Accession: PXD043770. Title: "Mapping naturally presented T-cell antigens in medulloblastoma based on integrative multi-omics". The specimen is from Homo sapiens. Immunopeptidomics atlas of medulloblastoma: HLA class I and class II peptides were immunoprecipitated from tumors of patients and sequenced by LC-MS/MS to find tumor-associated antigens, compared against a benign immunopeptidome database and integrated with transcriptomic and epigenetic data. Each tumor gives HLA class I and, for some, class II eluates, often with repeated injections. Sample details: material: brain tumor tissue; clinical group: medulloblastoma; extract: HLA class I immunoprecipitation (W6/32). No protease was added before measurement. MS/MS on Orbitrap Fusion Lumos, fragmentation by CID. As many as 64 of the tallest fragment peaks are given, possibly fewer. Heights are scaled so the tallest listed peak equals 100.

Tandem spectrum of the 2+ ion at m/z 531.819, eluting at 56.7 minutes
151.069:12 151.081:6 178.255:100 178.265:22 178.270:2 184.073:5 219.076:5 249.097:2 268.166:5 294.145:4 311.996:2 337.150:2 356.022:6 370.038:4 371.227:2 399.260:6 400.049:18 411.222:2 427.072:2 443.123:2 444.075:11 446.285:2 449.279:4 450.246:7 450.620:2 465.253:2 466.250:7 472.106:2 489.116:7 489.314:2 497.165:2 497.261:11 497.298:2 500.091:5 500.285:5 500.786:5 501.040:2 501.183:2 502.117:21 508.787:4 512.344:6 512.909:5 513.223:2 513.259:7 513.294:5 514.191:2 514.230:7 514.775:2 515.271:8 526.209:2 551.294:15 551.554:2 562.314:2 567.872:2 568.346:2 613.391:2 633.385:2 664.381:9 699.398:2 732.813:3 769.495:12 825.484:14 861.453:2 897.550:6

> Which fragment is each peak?
- y2+ +QF, 294.145
- y3+ +R, 450.246
- y4+ +T, 551.294
- y5+ +I, 664.381
- b4+, 399.260
- b5+ +I, 512.344
- b6+ +T, 613.391
- b7+ +R, 769.495
- b8+ +Q, 897.550
- b8++, 449.279
- b3-H2O+, 268.166

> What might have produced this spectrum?
ATLLITRQF
Reliability: 99%

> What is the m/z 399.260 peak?
m/z 399.260 is assigned as b4+, that is, the first 4 residues (ATLL), charge 1+.

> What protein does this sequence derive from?
Anoctamin-8 (ANO8, Q9HCE9), residues 471 to 479.

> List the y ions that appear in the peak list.
y2, y3, y4 and y5.

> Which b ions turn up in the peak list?
b4, b5, b6, b7 and b8.